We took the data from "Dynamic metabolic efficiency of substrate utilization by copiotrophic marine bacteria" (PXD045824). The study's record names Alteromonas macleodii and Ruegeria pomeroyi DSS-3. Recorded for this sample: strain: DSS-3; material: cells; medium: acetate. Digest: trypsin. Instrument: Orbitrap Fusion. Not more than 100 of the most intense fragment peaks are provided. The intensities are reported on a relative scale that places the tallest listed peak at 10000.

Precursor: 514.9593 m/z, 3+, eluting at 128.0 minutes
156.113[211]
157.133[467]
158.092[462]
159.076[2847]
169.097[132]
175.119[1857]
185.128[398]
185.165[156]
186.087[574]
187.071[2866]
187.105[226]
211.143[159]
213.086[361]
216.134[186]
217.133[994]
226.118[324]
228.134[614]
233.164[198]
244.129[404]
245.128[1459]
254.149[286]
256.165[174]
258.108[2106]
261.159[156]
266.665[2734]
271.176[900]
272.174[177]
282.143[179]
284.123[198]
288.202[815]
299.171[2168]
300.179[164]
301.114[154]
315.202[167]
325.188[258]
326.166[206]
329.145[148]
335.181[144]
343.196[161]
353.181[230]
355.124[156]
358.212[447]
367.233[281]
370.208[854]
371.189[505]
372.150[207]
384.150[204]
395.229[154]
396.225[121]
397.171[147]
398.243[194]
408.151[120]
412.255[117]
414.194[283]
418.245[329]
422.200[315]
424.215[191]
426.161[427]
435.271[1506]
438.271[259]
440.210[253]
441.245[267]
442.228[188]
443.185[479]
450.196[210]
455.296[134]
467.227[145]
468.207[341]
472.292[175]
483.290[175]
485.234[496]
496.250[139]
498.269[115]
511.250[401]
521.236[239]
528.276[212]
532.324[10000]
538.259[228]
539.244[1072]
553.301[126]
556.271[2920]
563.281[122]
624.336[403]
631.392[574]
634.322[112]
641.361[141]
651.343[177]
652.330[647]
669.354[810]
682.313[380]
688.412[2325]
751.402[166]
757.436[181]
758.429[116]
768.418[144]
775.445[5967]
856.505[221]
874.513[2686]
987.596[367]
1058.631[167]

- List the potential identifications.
  DAALNALVSGVPFIR
Confidence: secure, 99%

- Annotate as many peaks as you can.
  157.13 = internal AL-CO, 158.09 = y1-NH3, 159.08 = a2, 169.10 = internal VS-H2O, 175.12 = y1, 185.13 = internal AL, 186.09 = internal NA, 187.07 = b2, 187.11 = internal VS, 217.13 = internal PF-CO, 226.12 = internal VSG-H2O, 228.13 = internal LN, 233.16 = internal FI-CO, 244.13 = internal VSG, 245.13 = internal PF, 254.15 = internal GVP, 256.17 = internal AAL, 258.11 = b3, 261.16 = internal FI, 266.67 = y4²⁺, 271.18 = y2-NH3, 288.20 = y2, 299.17 = internal ALN, 343.20 = a4, 353.18 = b4-H2O, 358.21 = internal PFI, 370.21 = internal AALN, 371.19 = b4, 412.26 = internal LNAL, 418.25 = y3-NH3, 435.27 = y3, 467.23 = b5-H2O, 468.21 = b5-NH3, 485.23 = b5, 528.28 = a6, 532.32 = y4, 538.26 = b6-H2O, 539.24 = b6-NH3, 556.27 = b6, 631.39 = y5, 641.36 = a7, 651.34 = b7-H2O, 652.33 = b7-NH3, 669.35 = b7, 688.41 = y6, 751.40 = b8-NH3, 757.44 = y7-H2O, 768.42 = b8, 775.45 = y7, 856.51 = y8-H2O, 874.51 = y8, 987.60 = y9, 1058.63 = y10

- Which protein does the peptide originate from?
  Thioesterase family protein (SPO2910, Q5LPD8, Ruegeria pomeroyi), residues 17 to 31.

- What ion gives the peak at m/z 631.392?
  m/z 631.392 represents y5, namely the last 5 residues (VPFIR), charge 1+.